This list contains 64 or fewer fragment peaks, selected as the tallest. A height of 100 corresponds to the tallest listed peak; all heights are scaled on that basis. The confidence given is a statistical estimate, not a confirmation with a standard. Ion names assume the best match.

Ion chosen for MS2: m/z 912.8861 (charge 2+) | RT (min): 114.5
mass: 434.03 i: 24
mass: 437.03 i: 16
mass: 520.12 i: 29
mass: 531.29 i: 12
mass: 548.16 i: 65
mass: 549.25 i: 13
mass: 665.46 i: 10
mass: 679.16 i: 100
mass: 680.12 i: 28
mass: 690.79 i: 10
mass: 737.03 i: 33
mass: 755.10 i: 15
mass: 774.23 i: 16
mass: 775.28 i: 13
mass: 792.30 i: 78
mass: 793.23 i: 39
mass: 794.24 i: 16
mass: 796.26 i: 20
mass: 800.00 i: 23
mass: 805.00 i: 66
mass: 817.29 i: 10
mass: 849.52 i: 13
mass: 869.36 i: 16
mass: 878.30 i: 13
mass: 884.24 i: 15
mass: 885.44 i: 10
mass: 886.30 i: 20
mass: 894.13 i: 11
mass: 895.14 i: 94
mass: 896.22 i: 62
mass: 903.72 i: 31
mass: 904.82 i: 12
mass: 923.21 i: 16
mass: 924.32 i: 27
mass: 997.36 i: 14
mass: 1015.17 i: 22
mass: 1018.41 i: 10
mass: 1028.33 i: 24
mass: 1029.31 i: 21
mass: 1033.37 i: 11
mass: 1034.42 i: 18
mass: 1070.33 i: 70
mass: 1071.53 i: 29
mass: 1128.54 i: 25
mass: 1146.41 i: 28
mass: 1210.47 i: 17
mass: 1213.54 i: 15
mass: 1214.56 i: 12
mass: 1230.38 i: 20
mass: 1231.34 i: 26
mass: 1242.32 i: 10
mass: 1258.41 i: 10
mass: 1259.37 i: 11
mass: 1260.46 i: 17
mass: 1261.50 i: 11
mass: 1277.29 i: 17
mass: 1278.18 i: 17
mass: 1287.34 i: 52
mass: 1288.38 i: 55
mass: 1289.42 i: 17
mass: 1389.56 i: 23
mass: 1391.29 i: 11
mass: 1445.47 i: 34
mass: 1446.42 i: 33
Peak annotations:
679.16: y6
792.30: y7
1070.33: y9
805.00: y14^2
548.16: y5
1287.34: y11
793.23: y7+i
1445.47: y13
737.03: b7-18
1446.42: y13+i
903.72: precursor-18^2
520.12: b5-18
1071.53: y9+i
1146.41: b10
680.12: y6+i
434.03: y4
1015.17: b9-18
1230.38: y10
1277.29: b11
923.21: y8
774.23: y7-18
437.03: b4
884.24: b8-18
755.10: b7
549.25: y5+i
1391.29: b12
1033.37: b9
1259.37: b11-18
885.44: b8-18+i
Top candidate: N[Deamidated]TYGTGC[Carbamidomethyl]FMLMNTGEK, fairly high
Mass error: +2.6 ppm; Cleavages seen: 11 of 15; Source protein: Glycerol kinase (glpK, P0A6F4); Species: Escherichia coli; Measured neutral mass: 1823.758 Da

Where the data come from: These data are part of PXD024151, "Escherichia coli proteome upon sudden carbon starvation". Source organism: Escherichia coli. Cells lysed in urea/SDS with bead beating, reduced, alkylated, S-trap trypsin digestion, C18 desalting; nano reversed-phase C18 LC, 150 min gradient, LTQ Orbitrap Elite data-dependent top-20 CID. Digestion was done with trypsin. Tandem mass spectra were obtained on LTQ Orbitrap Elite by means of CID fragmentation. MS2 resolution: low (0.5 m/z tolerance).